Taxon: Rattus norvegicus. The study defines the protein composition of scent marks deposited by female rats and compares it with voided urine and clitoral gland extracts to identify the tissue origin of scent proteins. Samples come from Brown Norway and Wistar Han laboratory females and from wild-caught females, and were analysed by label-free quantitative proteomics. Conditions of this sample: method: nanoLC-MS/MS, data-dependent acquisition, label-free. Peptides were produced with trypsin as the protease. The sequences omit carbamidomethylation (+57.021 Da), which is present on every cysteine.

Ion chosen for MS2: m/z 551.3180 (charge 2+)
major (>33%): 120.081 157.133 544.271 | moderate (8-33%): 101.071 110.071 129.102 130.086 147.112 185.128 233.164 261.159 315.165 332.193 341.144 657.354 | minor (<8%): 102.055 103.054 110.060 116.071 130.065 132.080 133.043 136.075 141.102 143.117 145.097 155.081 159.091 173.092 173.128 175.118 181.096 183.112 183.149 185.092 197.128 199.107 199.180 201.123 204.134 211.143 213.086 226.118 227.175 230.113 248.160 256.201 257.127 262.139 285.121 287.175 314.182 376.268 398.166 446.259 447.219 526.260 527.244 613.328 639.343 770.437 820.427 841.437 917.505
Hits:
  ALFILPDQGK [confident, 99%]
Monoisotopic mass: 1100.6230 Da | Share of listed intensity explained: 73% | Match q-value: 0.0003 | Observed mass: 1100.621 Da | Cleavage: one end was not made by the enzyme | Order not fixed by the main ion series: A1-L2
Assigned peaks:
y1: 147.112
y2: 204.134
y4: 447.219
y5: 544.271
y6: 657.354
y8: 917.505
b2: 185.128
b3: 332.193
b7: 770.437
y1-18: 129.102
y1-17: 130.086
y3-17: 315.165
y5-18: 526.260
y5-17: 527.244
y6-18: 639.343
b3-18: 314.182
a2: 157.133
internal LP-28: 183.149
internal PD-28: 185.092
internal IL-28: 199.180
internal LP: 211.143
internal PD: 213.086
internal IL: 227.175
internal LF-28: 233.164
internal LF: 261.159
internal PDQ: 341.144
internal PDQG: 398.166
Q immonium: 101.071
F immonium: 120.081